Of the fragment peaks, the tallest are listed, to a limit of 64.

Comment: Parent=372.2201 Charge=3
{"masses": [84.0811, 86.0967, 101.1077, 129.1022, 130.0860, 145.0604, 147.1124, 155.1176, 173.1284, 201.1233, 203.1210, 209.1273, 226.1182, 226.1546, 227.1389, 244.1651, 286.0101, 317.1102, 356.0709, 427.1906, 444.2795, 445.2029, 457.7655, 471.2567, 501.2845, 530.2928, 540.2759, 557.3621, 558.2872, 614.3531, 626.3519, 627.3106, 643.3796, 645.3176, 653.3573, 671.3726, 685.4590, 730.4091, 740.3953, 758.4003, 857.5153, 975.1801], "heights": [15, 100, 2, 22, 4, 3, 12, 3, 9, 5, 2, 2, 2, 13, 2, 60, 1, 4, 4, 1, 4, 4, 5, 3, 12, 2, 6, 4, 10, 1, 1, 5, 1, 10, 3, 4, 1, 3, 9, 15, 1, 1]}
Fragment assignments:
y1 +K	147.11
y2 +P	244.17
y4 +SI	444.28
y5 +I	557.36
y6 +K	685.46
y8 +GD	857.52
y9(2+) +G	457.77
y10(2+) +S	501.28
b2 +IS	201.12
b6	558.29
b7 +I	671.37
b8 +S	758.40
y1-H2O	129.10
y1-NH3	130.09
y2-H2O	226.15
y2-NH3	227.14
b6-H2O	540.28
b7-H2O	653.36
b8-H2O	740.40
a2	173.13
a6	530.29
a7	643.38
a8	730.41
SG internal	145.06
SGGD internal	317.11
Imm-K-NH3	84.08
Imm-L/I	86.10
Imm-K	101.11
Proposed peptide: ISGGDKISIPK - very high
Mods: none
Formula: C49H87N13O16
Theoretical neutral mass: 1113.6394 Da
Error: -0.8 ppm
Intensity explained: 89%
Backbone bonds with an ion: 9 of 10
Protein match: DUF676 domain-containing protein (SMACR_07853, A0A8S8ZFI6)
Species: Sordaria macrospora
Measured neutral mass: 1113.638 Da
Order taken from the database: G4-D5

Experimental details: Organism: Sordaria macrospora. Sample details: strain: R19027 (wild type); genotype: wild type; genome: PRJNA391581; material: mycelium; time: 7 days; medium: BMM liquid medium; method: trypsin digestion, pH 8. Digest: trypsin.